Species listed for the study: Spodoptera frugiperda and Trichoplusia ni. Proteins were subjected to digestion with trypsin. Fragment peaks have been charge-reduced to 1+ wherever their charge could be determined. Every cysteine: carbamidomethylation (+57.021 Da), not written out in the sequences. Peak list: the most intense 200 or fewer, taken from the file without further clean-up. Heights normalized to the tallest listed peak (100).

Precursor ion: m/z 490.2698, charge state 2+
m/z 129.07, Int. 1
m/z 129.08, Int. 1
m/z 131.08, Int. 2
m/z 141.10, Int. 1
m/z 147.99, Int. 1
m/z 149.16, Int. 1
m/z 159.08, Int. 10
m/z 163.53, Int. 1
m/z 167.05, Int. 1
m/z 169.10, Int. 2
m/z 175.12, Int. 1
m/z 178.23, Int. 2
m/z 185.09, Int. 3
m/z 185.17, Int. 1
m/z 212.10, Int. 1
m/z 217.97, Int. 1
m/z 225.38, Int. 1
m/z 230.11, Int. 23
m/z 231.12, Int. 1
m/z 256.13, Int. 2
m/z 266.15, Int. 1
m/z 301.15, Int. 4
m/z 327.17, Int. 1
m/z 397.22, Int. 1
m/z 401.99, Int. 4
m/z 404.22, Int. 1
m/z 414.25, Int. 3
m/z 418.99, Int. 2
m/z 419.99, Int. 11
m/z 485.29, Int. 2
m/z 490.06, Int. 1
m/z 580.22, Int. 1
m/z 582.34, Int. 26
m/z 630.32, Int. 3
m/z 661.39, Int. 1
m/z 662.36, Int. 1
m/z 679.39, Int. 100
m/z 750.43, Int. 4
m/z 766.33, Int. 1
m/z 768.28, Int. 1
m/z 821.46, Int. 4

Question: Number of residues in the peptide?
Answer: Residue count: 11.

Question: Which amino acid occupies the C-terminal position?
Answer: That is arginine (R).

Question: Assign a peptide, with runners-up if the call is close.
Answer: SAAAPPAPAAR (prob. 0.99)

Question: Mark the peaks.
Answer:
ion	m/z
a2	131.08
internal AP-28	141.10
b2	159.08
internal AP	169.10
y1	175.12
b3-18	212.10
b3	230.11
b3 isotope	231.12
internal APP	266.15
b4	301.15
y4-17	397.22
y4	414.25
y5	485.29
y6	582.34
y7-17	662.36
y7	679.39
y8	750.43
y9	821.46

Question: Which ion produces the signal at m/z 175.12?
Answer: The ion at m/z 175.12 is y1, corresponding to the last residue (R), charge 1+.